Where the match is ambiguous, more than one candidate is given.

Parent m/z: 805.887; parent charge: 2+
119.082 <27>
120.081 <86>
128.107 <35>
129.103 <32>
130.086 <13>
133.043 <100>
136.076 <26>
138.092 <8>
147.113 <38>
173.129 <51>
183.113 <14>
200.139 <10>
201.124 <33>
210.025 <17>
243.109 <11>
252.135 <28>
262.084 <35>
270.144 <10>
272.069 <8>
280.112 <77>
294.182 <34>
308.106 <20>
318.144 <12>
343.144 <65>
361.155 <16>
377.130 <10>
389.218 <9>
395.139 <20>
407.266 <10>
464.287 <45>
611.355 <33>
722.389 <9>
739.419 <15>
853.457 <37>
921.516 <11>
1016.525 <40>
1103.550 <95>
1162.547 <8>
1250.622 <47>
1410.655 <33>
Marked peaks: 147.11: y1; 294.18: y2; 407.27: y3; 464.29: y4; 611.36: y5; 739.42: y6; 853.46: y7; 1016.53: y8; 1103.55: y9; 1250.62: y10; 1410.66: y11; 201.12: b2; 361.16: b3; 129.10: y1-H2O; 130.09: y1-NH3; 722.39: y6-NH3; 183.11: b2-H2O; 343.14: b3-H2O; 173.13: a2; 243.11: int. NQ; 262.08: int. TC[Carbamidomethyl]; 280.11: int. C[Carbamidomethyl]F-CO; 308.11: int. C[Carbamidomethyl]F; 377.13: int. C[Carbamidomethyl]FS-H2O; 395.14: int. C[Carbamidomethyl]FS; 120.08: imm F; 133.04: imm C(cam); 136.08: imm Y
Interpretation: VTC[Carbamidomethyl]FSYNQFGLFK (secure, 99%)
Modifications: carbamidomethylation on C3
Matched intensity: 85%
Bond coverage: 11 of 12
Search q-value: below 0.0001
Order taken from the database: V1-T2

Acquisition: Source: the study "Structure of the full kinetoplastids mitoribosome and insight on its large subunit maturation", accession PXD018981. The study covers Leishmania tarentolae and Trypanosoma cruzi cruzi. The proteins had been digested by trypsin. The spectra were recorded on Q Exactive.